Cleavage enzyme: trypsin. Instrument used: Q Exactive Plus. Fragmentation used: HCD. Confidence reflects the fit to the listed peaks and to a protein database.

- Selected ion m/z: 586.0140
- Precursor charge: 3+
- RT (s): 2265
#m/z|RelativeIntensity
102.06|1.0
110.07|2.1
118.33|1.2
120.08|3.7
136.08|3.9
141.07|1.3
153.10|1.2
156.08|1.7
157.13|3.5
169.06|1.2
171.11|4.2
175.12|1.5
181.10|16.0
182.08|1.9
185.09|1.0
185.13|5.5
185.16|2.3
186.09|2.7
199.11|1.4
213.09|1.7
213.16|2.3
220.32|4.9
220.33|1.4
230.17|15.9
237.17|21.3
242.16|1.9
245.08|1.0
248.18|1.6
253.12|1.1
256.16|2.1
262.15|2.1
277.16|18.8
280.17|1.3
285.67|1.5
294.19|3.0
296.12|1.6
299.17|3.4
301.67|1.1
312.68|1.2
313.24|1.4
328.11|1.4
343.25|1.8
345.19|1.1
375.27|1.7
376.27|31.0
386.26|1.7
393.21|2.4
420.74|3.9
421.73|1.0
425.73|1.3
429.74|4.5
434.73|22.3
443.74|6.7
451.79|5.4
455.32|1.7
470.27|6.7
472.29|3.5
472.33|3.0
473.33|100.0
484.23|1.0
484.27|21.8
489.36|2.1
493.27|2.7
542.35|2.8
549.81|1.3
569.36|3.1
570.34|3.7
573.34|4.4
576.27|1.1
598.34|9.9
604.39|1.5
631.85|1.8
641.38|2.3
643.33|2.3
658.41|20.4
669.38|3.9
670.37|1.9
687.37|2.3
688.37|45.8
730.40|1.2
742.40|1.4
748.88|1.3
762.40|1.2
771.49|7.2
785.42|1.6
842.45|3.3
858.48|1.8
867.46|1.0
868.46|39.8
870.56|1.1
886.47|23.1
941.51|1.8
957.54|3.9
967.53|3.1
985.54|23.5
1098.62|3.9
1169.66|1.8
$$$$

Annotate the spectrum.
y1 +K(+229.16) 376.27; y2 +P 473.33; y2(2+) 237.17; y3(2+) +N 294.19; y4 +A 658.41; y5 +L 771.49; y6 +V 870.56; b1 +(+229.16)-L 343.25; b2 +E 472.29; b3 +T 573.34; b4 +D 688.37; b5 +P 785.42; b6 +T 886.47; b7 +V 985.54; b8 +L 1098.62; b9 +A 1169.66; y2-H2O 455.32; y3-H2O 569.36; y3-NH3 570.34; y3-NH3(2+) 285.67; y4-NH3 641.38; b6-H2O 868.46; b7-H2O 967.53; a6 858.48; a7 957.54; internal LA-CO 157.13; internal PT-CO 171.11; internal PT-H2O 181.10; internal DP-CO 185.09; internal LA 185.13; internal VL-CO 185.16; internal AN 186.09; internal PT 199.11; internal DP 213.09; internal VL 213.16; internal LAN 299.17; Imm-E 102.06; intact tag 230.17

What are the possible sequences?
(+229.16)-LETDPTVLANPK(+229.16) [high]

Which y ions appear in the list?
y1, y2, y3, y4, y5 and y6.

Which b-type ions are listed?
b1, b2, b3, b4, b5, b6, b7, b8 and b9.

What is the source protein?
TolA protein (E8L03_06080, A0ABX6NFF7), residues 266 to 277; the same sequence is also encoded elsewhere (other genes: 1).

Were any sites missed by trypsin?
No site was missed.